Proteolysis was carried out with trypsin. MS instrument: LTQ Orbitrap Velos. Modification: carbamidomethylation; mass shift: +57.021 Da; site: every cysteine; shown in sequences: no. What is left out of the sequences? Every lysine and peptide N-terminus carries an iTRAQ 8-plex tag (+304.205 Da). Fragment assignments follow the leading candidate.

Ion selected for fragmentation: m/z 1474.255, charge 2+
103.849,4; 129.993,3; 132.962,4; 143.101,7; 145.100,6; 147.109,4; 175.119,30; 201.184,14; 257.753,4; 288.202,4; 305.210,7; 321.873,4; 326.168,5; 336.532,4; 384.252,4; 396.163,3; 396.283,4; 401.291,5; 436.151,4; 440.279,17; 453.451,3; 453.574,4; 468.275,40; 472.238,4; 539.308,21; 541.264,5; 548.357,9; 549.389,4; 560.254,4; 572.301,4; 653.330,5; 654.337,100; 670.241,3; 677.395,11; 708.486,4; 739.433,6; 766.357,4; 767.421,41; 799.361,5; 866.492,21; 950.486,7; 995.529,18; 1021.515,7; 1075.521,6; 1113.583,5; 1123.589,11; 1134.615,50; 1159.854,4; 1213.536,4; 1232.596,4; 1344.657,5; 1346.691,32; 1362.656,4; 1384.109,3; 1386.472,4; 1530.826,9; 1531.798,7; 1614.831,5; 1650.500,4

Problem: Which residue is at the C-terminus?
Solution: R, arginine.

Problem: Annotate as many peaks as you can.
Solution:
b3	654.34
y10	1134.62
b4	767.42
b1	468.28
y12	1346.69
y1	175.12
b2	539.31
b5	866.49
b6	995.53
a1	440.28
y5	677.40
b7	1123.59
y14	1530.83
y4	548.36
whole tag	305.21
y8	950.49
y9	1021.52
internal-LPD	326.17
y3	401.29
internal-PDLAGS	541.26
y2	288.20
y11-17	1232.60

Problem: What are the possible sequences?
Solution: {"YADLVEQFM[Oxidation]ALPDLAGSEEFLLR": "very high, 99%"}

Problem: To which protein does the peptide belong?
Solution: Hsp90 chaperone protein kinase-targeting subunit (PHATRDRAFT_bd626, B7S3L1), residues 153 to 175; the same sequence is also encoded elsewhere (other genes: 1).